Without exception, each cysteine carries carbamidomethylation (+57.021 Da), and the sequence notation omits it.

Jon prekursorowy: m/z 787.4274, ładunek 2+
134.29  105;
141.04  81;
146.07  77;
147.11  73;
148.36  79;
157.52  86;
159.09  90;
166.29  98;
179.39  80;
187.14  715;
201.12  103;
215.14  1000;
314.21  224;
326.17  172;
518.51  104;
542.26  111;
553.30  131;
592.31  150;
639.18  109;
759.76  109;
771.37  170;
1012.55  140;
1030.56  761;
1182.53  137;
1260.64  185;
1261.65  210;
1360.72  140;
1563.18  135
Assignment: TLVTEPEVINW(diox)IK
Match probability: 40%
Observed mass: 1572.840 Da
Marked peaks:
147.11 → y1+
159.09 → Imm-W
187.14 → a2+
201.12 → int. VT
215.14 → b2+
314.21 → b3+
326.17 → int. PEV
553.30 → int. PEVIN
592.31 → y4+
771.37 → int. PEVINW(diox)
1012.55 → y8-H2O+
1030.56 → y8+
1260.64 → y10+
1261.65 → y10+ isotope

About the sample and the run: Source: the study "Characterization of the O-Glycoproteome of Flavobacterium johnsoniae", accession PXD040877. The sample was sourced from Flavobacterium johnsoniae UW101. For digestion, trypsin was used. Spectra were acquired on Orbitrap Fusion Lumos.